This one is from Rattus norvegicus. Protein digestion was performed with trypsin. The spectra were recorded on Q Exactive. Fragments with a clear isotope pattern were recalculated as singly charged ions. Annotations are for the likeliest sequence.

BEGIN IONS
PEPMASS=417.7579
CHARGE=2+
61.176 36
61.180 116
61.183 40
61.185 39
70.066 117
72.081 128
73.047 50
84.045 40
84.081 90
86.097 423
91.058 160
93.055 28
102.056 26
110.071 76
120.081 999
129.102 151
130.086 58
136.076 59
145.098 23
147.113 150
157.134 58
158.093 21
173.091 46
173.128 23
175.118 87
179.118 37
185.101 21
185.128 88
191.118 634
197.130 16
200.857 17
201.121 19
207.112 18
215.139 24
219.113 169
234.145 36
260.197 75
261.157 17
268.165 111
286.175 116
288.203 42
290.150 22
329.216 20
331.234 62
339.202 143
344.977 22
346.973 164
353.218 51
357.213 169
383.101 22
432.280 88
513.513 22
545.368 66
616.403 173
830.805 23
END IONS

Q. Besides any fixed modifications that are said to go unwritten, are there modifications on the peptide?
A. Nope.

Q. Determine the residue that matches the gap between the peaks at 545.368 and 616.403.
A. Here the gap is 71.035, a match for alanine (A) with its residue mass of 71.037.

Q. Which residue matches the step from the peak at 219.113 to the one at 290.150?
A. The gap comes to 71.037. The residue that fits is alanine (A), residue mass 71.037.

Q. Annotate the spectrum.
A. imm(K-NH3) at 84.081; imm(L/I) at 86.097; imm(F) at 120.081; y1-H2O+ at 129.102; y1-NH3+ at 130.086; internal-TA-CO at 145.098; y1+ at 147.113; internal-AI-CO at 157.134; internal-TA at 173.091; internal-AI at 185.128; a2+ at 191.118; internal-IT-H2O at 197.130; internal-IT at 215.139; b2+ at 219.113; y2+ at 260.197; internal-AIT-H2O at 268.165; internal-AIT at 286.175; b3+ at 290.150; y3+ at 331.234; internal-AITA at 357.213; y4+ at 432.280; y5+ at 545.368; y6+ at 616.403

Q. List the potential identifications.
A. AFAITAIK, 99%